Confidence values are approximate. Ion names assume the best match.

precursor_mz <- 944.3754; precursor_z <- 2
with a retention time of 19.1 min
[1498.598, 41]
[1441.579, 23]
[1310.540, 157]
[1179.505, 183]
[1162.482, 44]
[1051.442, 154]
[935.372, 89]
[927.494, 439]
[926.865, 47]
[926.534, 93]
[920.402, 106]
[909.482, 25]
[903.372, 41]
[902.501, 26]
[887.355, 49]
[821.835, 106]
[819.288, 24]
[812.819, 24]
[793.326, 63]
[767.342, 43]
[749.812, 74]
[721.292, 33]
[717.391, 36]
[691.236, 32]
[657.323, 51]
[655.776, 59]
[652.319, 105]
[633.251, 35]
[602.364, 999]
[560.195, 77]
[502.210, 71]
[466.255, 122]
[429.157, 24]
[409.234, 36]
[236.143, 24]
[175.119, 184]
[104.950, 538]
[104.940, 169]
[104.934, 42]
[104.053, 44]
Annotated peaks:
175.119,y1
409.234,y3
466.255,y4
652.319,y6
767.342,y7
1051.442,y9
1179.505,y10
1310.540,y11
655.776,y11^2
1441.579,y12
721.292,y12^2
1498.598,y13
749.812,y13^2
793.326,y14^2
821.835,y15^2
887.355,y16^2
1162.482,y10-NH3
812.819,y15-H2O^2
429.157,b6-H2O
560.195,b7-H2O
691.236,b8-H2O
819.288,b9-H2O
935.372,parent-H2O^2
104.053,imm(M)
Assignment: GGMGSGMMQM[+15.9949]HDGEGPHR
Match probability: 85%
Other possibilities: GGMGSGMMQMH[+15.9949]DGEGPHR (prob. 15%)
Too few site-determining ions to place the modification firmly.
Formula: C72H114N26O26S4
Theoretical neutral mass: 1886.7280 Da
Bonds covered: 13 of 17
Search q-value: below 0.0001

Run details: Organisms in this study: Nitratidesulfovibrio vulgaris str. Hildenborough and Methanococcus maripaludis S2. Sample conditions: material: whole cells; medium: CCMA medium, anaerobic, 37 °C; time: stationary phase. Digestion enzyme: trypsin. Fragmentation by HCD; spectra measured on Orbitrap Exploris 480.